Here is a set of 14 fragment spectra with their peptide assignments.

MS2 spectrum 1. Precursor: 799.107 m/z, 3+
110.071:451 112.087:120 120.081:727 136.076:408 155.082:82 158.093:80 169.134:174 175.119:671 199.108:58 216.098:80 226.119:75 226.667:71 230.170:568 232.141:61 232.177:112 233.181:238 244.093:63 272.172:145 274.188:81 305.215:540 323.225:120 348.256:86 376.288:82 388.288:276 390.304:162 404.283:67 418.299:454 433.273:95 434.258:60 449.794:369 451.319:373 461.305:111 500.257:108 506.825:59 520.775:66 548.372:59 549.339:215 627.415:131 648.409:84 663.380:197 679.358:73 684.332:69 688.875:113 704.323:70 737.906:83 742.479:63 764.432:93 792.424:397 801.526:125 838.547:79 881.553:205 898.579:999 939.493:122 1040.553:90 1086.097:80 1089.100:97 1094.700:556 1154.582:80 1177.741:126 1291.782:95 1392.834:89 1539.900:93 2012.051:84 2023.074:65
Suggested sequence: [+304.2071]-LMNEFTNM[+15.9949]PVPPK[+304.2071]PR
Probability: 0.99
Close rivals: nothing close
PTMs: a TMTpro tag on the N-terminus, oxidation on M8 and a TMTpro tag on K13; Cleavages seen: 11 of 14; Measured neutral mass: 2394.299 Da; Order taken from the database: T6-N7, P9-V10, P12-K13
Explained peaks: 112.087 is R-NH3 immonium, 120.081 is F immonium, 158.093 is y1-NH3, 175.119 is y1, 216.098 is internal-TN, 244.093 is internal-NE, 272.172 is y2, 305.215 is whole tag, 390.304 is a1, 418.299 is b1, 449.794 is y5^2, 549.339 is b2, 627.415 is internal-PPK[+304.2071], 663.380 is b3, 764.432 is a4, 792.424 is b4, 801.526 is y4, 881.553 is y5-NH3, 898.579 is y5, 939.493 is b5, 1094.700 is y7, 1154.582 is b7, 1177.741 is y8-CH4SO, 1291.782 is y9-CH4SO, 1392.834 is y10-CH4SO, 1539.900 is y11-CH4SO

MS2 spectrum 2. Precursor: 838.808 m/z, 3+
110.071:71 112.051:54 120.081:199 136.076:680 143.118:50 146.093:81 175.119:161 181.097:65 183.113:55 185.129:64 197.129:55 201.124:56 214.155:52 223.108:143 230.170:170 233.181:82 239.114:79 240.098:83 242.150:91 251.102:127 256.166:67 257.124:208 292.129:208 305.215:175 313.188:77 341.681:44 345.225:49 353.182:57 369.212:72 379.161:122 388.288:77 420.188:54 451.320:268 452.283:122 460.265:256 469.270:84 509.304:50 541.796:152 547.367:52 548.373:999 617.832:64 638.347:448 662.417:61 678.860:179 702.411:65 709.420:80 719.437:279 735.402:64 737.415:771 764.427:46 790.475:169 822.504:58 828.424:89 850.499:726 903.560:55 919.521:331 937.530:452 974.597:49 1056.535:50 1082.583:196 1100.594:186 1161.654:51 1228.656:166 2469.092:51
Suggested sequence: [+304.2071]-FGEVISYQQLAALAGNPK[+304.2071]
Probability: 0.99
Close rivals: nothing close
PTMs: a TMTpro tag on the N-terminus and a TMTpro tag on K18; Cleavages seen: 15 of 17; Measured neutral mass: 2513.402 Da; Order taken from the database: Q9-A11
Explained peaks: 120.081 is F immonium, 136.076 is Y immonium, 183.113 is internal-IS-H2O, 185.129 is internal-LA, 201.124 is internal-IS, 214.155 is internal-QL-CO, 223.108 is internal-SY-CO, 242.150 is internal-QL, 251.102 is internal-SY, 256.166 is internal-LAA, 257.124 is internal-QQ, 292.129 is internal-YQ, 305.215 is whole tag, 313.188 is internal-QLA, 379.161 is internal-SYQ, 420.188 is internal-YQQ, 451.320 is y1, 452.283 is b1, 509.304 is b2, 548.373 is y2, 638.347 is b3, 662.417 is y3, 702.411 is y4-NH3, 709.420 is a4, 719.437 is y4, 737.415 is b4, 790.475 is y5, 822.504 is a5, 850.499 is b5, 903.560 is y6, 919.521 is b6-H2O, 937.530 is b6, 974.597 is y7, 1082.583 is b7-H2O, 1100.594 is b7, 1228.656 is b8

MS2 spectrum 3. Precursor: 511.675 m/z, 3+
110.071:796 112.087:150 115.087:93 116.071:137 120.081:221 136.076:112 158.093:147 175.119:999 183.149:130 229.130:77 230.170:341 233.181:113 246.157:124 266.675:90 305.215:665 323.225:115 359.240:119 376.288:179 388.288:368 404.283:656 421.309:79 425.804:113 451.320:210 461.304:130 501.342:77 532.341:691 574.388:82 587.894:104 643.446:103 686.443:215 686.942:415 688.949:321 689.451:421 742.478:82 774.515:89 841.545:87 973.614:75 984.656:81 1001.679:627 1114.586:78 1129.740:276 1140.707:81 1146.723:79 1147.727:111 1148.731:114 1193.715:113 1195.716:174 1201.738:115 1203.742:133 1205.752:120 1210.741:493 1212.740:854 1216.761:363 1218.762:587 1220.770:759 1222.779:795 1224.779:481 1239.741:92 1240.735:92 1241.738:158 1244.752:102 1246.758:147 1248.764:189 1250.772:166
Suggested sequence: [+304.2071]-VQPIK[+304.2071]LAR
Probability: 0.99
Close rivals: nothing close
PTMs: a TMTpro tag on the N-terminus and a TMTpro tag on K5; Cleavages seen: 6 of 7; Measured neutral mass: 1532.003 Da; Order taken from the database: P3-I4
Explained peaks: 112.087 is R-NH3 immonium, 158.093 is y1-NH3, 175.119 is y1, 229.130 is y2-NH3, 246.157 is y2, 305.215 is whole tag, 359.240 is y3, 376.288 is a1, 404.283 is b1, 501.342 is y6^2, 532.341 is b2, 587.894 is b5^2, 643.446 is internal-PIK[+304.2071], 742.478 is b4, 774.515 is y4-NH3, 984.656 is y6-NH3, 1001.679 is y6, 1129.740 is y7

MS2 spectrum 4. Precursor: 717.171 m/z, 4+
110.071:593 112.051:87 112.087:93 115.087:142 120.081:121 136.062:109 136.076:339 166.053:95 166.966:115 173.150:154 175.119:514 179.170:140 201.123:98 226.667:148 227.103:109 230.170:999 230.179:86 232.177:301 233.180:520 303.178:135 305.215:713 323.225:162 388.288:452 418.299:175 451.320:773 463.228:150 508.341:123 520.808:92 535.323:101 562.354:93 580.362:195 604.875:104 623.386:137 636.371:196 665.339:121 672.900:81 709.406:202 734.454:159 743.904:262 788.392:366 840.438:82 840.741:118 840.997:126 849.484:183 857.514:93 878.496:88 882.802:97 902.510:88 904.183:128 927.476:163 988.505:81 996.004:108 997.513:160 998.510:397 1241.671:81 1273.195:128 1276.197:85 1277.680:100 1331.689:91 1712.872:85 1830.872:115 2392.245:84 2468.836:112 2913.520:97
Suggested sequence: [+304.2071]-LK[+304.2071]EAK[+304.2071]EQQASMEEK[+304.2071]
Probability: 0.99
Close rivals: nothing close
PTMs: a TMTpro tag on the N-terminus, a TMTpro tag on K2, a TMTpro tag on K5 and a TMTpro tag on K14; Cleavages seen: 7 of 13; Measured neutral mass: 2864.655 Da; Order taken from the database: K2-Q8
Explained peaks: 305.215 is whole tag, 418.299 is b1, 451.320 is y1, 562.354 is y2-H2O, 580.362 is y2, 623.386 is b8^3, 709.406 is y3, 840.438 is y4, 927.476 is y5, 998.510 is y6

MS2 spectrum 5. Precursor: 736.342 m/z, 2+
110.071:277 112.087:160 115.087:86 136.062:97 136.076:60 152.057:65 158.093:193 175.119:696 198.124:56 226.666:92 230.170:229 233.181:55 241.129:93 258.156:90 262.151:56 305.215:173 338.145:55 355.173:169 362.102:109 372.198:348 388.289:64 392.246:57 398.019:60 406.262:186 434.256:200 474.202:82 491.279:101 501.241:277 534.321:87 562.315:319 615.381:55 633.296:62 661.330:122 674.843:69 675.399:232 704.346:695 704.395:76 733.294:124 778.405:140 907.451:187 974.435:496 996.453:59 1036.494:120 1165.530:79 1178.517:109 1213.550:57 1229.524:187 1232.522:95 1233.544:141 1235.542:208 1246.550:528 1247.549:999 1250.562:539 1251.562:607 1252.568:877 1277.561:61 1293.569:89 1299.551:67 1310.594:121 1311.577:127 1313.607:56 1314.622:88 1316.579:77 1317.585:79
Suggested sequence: [+304.2071]-EGALCEENM[+15.9949]R
Probability: 0.99
Close rivals: nothing close
PTMs: a TMTpro tag on the N-terminus and oxidation on M9; Cleavages seen: 8 of 9; Measured neutral mass: 1470.669 Da; Order taken from the database: N8-M9
Explained peaks: 112.087 is R-NH3 immonium, 158.093 is y1-NH3, 175.119 is y1, 258.156 is y2-CH4SO, 305.215 is whole tag, 362.102 is internal-CEE, 372.198 is y3-CH4SO, 406.262 is a1, 434.256 is b1, 491.279 is b2, 501.241 is y4-CH4SO, 534.321 is a3, 562.315 is b3, 675.399 is b4, 704.346 is parent-CH4SO^2, 733.294 is y6-CH4SO, 778.405 is b5, 907.451 is b6, 974.435 is y9-CH4SO, 1036.494 is b7

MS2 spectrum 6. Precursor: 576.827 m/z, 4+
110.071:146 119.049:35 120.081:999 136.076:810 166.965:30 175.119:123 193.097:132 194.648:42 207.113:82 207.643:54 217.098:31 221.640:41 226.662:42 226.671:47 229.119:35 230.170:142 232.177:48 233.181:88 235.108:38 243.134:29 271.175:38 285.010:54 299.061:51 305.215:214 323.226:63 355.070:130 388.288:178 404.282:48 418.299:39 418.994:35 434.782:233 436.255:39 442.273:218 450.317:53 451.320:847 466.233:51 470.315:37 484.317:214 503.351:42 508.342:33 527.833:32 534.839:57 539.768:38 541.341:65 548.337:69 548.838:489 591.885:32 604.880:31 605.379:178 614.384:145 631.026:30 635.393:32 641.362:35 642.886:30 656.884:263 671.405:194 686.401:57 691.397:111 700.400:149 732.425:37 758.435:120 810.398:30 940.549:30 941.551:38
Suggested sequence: [+304.2071]-MK[+304.2071]VELCSFSGYK[+304.2071]
Probability: 0.99
Close rivals: nothing close
PTMs: a TMTpro tag on the N-terminus, a TMTpro tag on K2 and a TMTpro tag on K12; Cleavages seen: 11 of 11; Measured neutral mass: 2303.279 Da; Order taken from the database: none
Explained peaks: 120.081 is F immonium, 136.076 is Y immonium, 207.113 is internal-SF-CO, 217.098 is internal-SF-H2O, 229.119 is internal-VE, 235.108 is internal-SF, 243.134 is internal-EL, 305.215 is whole tag, 434.782 is b2^2, 436.255 is b1, 451.320 is y1, 484.317 is b3^2, 539.768 is y7-NH3^2, 548.838 is b4^2, 605.379 is b5^2, 614.384 is y2, 656.884 is b6^2, 671.405 is y3, 691.397 is b7-H2O^2, 700.400 is b7^2, 758.435 is y4

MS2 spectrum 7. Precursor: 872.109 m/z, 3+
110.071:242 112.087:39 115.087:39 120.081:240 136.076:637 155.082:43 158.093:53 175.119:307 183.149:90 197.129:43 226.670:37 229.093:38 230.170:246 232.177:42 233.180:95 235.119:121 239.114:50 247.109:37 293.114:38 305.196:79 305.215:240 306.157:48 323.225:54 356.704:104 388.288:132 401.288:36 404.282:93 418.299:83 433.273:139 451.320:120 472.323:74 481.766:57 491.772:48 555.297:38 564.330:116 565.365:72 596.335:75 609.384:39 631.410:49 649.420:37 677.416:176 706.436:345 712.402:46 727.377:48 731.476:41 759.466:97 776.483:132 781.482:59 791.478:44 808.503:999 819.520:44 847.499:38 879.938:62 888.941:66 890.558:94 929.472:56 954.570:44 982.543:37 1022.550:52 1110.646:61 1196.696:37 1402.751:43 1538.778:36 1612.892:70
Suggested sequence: [+304.2071]-QYMEGFNDELEAFK[+304.2071]ER
Probability: 0.90
Close rivals: nothing close
PTMs: a TMTpro tag on the N-terminus and a TMTpro tag on K14; Cleavages seen: 6 of 15; Measured neutral mass: 2613.305 Da; Order taken from the database: E4-E9, L10-E11, A12-E15
Explained peaks: 112.087 is R-NH3 immonium, 120.081 is F immonium, 136.076 is Y immonium, 158.093 is y1-NH3, 175.119 is y1, 305.215 is whole tag, 433.273 is b1, 596.335 is b2, 727.377 is b3, 954.570 is y5, 1196.696 is y7

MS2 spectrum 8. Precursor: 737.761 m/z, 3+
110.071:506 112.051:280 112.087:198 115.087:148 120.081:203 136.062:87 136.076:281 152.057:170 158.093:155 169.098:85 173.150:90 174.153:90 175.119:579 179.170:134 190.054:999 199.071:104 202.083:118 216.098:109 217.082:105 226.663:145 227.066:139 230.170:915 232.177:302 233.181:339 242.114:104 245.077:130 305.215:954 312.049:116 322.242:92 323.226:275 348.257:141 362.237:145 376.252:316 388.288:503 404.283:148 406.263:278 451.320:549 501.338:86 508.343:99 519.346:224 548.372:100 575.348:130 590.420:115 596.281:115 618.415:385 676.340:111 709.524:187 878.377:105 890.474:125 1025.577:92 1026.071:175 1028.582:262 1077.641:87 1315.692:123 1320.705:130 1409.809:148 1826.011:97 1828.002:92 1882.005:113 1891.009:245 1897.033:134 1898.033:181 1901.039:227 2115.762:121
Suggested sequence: [+304.2071]-AAQNISK[+304.2071]TIATSQNR
Probability: 0.90
Close rivals: nothing close
PTMs: a TMTpro tag on the N-terminus and a TMTpro tag on K7; Cleavages seen: 6 of 14; Measured neutral mass: 2210.261 Da; Order taken from the database: A2-Q3, N4-I5, S6-K7, T8-I9, A10-N14
Explained peaks: 112.087 is R-NH3 immonium, 158.093 is y1-NH3, 175.119 is y1, 305.215 is whole tag, 348.257 is a1, 376.252 is b1, 575.348 is b3, 676.340 is y6, 890.474 is y8, 1409.809 is y10

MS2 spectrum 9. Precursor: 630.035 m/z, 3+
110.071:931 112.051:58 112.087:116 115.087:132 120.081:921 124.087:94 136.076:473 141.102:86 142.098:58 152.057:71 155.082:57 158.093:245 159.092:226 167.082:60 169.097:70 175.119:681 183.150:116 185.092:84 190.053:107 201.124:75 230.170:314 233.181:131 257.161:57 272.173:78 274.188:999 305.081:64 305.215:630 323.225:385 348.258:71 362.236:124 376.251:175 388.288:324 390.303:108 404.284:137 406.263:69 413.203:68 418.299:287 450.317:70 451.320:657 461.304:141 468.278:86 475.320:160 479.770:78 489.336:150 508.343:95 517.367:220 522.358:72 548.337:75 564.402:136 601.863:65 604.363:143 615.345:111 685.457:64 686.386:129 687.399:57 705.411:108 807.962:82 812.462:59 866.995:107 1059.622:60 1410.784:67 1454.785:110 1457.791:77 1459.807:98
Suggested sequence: [+304.2071]-GVPRDFILPISDVR
Probability: 0.90
Close rivals: nothing close
PTMs: a TMTpro tag on the N-terminus; Cleavages seen: 6 of 13; Measured neutral mass: 1887.083 Da; Order taken from the database: P3-D5, F6-L8, P9-D12
Explained peaks: 112.087 is R-NH3 immonium, 120.081 is F immonium, 158.093 is y1-NH3, 175.119 is y1, 257.161 is y2-NH3, 274.188 is y2, 305.215 is whole tag, 362.236 is b1, 413.203 is internal-PISD, 461.304 is b2, 479.770 is b6-H2O^2, 601.863 is b8^2, 686.386 is y6, 807.962 is b12^2, 812.462 is b5-NH3, 1059.622 is y9, 1410.784 is y12-NH3

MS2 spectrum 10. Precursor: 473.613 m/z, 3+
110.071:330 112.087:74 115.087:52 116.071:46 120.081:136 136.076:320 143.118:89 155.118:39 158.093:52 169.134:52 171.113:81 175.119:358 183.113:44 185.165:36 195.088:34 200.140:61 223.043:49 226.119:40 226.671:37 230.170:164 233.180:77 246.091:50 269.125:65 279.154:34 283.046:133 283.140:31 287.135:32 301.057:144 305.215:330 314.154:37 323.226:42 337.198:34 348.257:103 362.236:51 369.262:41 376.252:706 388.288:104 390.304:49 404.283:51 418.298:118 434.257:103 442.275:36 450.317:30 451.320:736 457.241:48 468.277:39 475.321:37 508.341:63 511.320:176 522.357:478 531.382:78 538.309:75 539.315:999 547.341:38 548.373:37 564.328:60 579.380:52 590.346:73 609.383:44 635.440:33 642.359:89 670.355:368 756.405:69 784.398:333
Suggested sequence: [+304.2071]-AYMNLAK[+304.2071]
Probability: 0.99
Close rivals: nothing close
PTMs: a TMTpro tag on the N-terminus and a TMTpro tag on K7; Cleavages seen: 6 of 6; Measured neutral mass: 1417.817 Da; Order taken from the database: none
Explained peaks: 136.076 is Y immonium, 246.091 is internal-MN, 305.215 is whole tag, 348.257 is a1, 376.252 is b1, 451.320 is y1, 511.320 is a2, 522.357 is y2, 539.315 is b2, 635.440 is y3, 642.359 is a3, 670.355 is b3, 756.405 is a4, 784.398 is b4

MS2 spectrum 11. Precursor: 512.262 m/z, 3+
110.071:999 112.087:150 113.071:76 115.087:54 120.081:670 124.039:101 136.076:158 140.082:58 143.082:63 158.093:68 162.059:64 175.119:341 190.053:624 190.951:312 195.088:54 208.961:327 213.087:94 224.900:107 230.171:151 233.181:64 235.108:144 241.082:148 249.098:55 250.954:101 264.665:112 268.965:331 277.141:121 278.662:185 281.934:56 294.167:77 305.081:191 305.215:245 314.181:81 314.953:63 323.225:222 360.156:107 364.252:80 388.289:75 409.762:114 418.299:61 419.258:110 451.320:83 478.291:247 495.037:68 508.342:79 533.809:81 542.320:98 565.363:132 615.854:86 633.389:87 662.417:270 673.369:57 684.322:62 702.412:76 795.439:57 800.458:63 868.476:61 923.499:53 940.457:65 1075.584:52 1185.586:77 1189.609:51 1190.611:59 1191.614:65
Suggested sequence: [+42.0106]-M[+15.9949]DFQHRPGGK[+304.2071]
Probability: 0.99
Close rivals: nothing close
PTMs: acetylation on the N-terminus, oxidation on M1 and a TMTpro tag on K10; Cleavages seen: 9 of 9; Measured neutral mass: 1533.764 Da; Order taken from the database: none
Explained peaks: 110.071 is H immonium, 112.087 is R-NH3 immonium, 120.081 is F immonium, 162.059 is a1, 190.053 is b1, 241.082 is b2-CH4SO, 294.167 is internal-HR, 305.081 is b2, 305.215 is whole tag, 409.762 is y5^2, 451.320 is y1, 478.291 is y6^2, 508.342 is y2, 533.809 is y7-NH3^2, 542.320 is y7^2, 565.363 is y3, 615.854 is y8^2, 662.417 is y4, 673.369 is y9^2

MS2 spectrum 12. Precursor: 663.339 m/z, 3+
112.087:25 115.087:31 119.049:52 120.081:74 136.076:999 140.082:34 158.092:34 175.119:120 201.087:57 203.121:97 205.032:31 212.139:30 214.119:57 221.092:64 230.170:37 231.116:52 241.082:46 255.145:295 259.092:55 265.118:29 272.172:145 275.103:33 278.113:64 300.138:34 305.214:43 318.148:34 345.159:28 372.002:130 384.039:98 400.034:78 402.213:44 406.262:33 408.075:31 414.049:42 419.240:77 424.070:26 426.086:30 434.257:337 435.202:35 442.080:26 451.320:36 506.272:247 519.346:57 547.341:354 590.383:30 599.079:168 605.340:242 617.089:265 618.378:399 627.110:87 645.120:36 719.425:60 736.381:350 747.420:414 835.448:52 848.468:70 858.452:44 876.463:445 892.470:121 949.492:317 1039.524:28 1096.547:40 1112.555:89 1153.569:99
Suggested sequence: [+304.2071]-EIAEEYGGVMVSFPR
Probability: 0.99
Close rivals: nothing close
PTMs: a TMTpro tag on the N-terminus; Cleavages seen: 14 of 14; Measured neutral mass: 1986.995 Da; Order taken from the database: none
Explained peaks: 112.087 is R-NH3 immonium, 120.081 is F immonium, 136.076 is Y immonium, 158.092 is y1-NH3, 175.119 is y1, 201.087 is internal-AE, 203.121 is internal-VM-CO, 214.119 is internal-GGV, 221.092 is internal-YG, 231.116 is internal-VM, 241.082 is internal-EE-H2O, 255.145 is y2-NH3, 259.092 is internal-EE, 272.172 is y2, 278.113 is internal-YGG, 300.138 is internal-MVS-H2O, 305.214 is whole tag, 318.148 is internal-MVS, 345.159 is internal-GGVM, 402.213 is y3-NH3, 406.262 is a1, 419.240 is y3, 434.257 is b1, 506.272 is y4, 519.346 is a2, 547.341 is b2, 590.383 is a3, 605.340 is y5, 618.378 is b3, 719.425 is a4, 736.381 is y6, 747.420 is b4, 835.448 is y7, 848.468 is a5, 858.452 is b5-H2O, 876.463 is b5, 892.470 is y8, 949.492 is y9, 1039.524 is b6, 1096.547 is b7, 1112.555 is y10, 1153.569 is b8

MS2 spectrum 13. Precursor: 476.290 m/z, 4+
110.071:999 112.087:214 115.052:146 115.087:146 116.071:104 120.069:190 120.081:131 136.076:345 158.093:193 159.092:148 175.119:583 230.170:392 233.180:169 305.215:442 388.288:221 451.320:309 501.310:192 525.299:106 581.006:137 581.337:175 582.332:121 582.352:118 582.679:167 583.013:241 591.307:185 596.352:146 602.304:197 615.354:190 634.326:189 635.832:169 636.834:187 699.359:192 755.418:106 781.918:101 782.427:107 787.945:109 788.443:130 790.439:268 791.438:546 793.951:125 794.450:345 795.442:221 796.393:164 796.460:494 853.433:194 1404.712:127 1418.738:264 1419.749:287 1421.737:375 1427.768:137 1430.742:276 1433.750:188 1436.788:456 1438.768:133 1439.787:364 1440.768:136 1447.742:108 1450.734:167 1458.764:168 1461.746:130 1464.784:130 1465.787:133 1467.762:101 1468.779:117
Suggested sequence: [+304.2071]-GRPK[+304.2071]GSEMK[+304.2071]
Probability: 0.90
Close rivals: nothing close
PTMs: a TMTpro tag on the N-terminus, a TMTpro tag on K4 and a TMTpro tag on K9; Cleavages seen: 2 of 8; Measured neutral mass: 1901.131 Da; Order taken from the database: G1-E7
Explained peaks: 112.087 is R-NH3 immonium, 305.215 is whole tag, 451.320 is y1, 501.310 is b2-NH3, 582.352 is y2

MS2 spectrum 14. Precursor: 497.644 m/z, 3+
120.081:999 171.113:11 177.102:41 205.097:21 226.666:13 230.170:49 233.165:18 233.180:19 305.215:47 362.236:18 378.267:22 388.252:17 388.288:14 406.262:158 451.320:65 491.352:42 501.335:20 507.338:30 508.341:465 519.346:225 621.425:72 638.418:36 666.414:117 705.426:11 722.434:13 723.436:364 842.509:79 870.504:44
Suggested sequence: [+304.2071]-TLFGFLGK[+304.2071]
Probability: 0.99
Close rivals: nothing close
PTMs: a TMTpro tag on the N-terminus and a TMTpro tag on K8; Cleavages seen: 7 of 7; Measured neutral mass: 1489.910 Da; Order taken from the database: none
Explained peaks: 120.081 is F immonium, 171.113 is internal-LG, 177.102 is internal-FG-CO, 205.097 is internal-FG, 305.215 is whole tag, 378.267 is a1, 406.262 is b1, 451.320 is y1, 491.352 is a2, 501.335 is b2-H2O, 508.341 is y2, 519.346 is b2, 621.425 is y3, 638.418 is a3, 666.414 is b3, 705.426 is b4-H2O, 723.436 is b4, 842.509 is a5, 870.504 is b5

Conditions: The analysed material came from Homo sapiens. Digest: trypsin. Instrument: Orbitrap Exploris 480; fragmentation: HCD.